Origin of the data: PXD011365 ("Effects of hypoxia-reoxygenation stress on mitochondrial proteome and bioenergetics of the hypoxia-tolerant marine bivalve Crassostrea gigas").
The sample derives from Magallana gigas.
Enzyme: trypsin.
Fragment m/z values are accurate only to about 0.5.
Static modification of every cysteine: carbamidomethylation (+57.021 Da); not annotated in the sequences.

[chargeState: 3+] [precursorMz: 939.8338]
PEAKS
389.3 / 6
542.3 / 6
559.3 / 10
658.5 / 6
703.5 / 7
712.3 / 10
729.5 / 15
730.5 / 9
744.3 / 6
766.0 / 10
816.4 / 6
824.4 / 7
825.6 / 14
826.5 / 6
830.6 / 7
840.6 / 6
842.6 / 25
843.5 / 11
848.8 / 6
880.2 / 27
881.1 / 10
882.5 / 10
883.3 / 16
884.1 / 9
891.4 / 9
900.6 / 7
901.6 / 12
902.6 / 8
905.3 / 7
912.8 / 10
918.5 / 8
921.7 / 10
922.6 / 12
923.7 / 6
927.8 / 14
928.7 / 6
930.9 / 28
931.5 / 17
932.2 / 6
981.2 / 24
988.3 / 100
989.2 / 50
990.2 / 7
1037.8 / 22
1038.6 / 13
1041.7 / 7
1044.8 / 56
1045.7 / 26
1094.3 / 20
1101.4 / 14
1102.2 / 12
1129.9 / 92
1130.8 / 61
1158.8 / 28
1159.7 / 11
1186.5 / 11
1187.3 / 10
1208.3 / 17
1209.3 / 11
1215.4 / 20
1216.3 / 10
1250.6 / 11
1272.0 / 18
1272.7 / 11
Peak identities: 389.3 = b3; 542.3 = y5-NH3; 559.3 = y5; 658.5 = y6; 729.5 = y7; 730.5 = y7 isotope; 744.3 = b6; 830.6 = y8; 840.6 = b7-NH3; 880.2 = y17(2+); 900.6 = b16-H2O(2+); 901.6 = y9; 902.6 = y9 isotope; 921.7 = y18-H2O(2+); 930.9 = y18(2+); 981.2 = y19(2+); 1037.8 = y20(2+); 1041.7 = b9-H2O; 1044.8 = b19(2+); 1094.3 = y21(2+); 1129.9 = b21(2+); 1158.8 = y22(2+); 1215.4 = y23(2+); 1272.0 = y24(2+)
Best candidate: M[+15.9949]QLLEIITTPETSKDTVATAVDVGLR [confident]
Modified residues: oxidation on M1 | Molecular formula: C121H209N31O43S | Calculated mass: 2816.4841 Da | Error: -1.6 ppm | Bond coverage: 13 of 25 | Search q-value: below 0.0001 | Order taken from the database: M1-Q2, P10-V17, D22-R26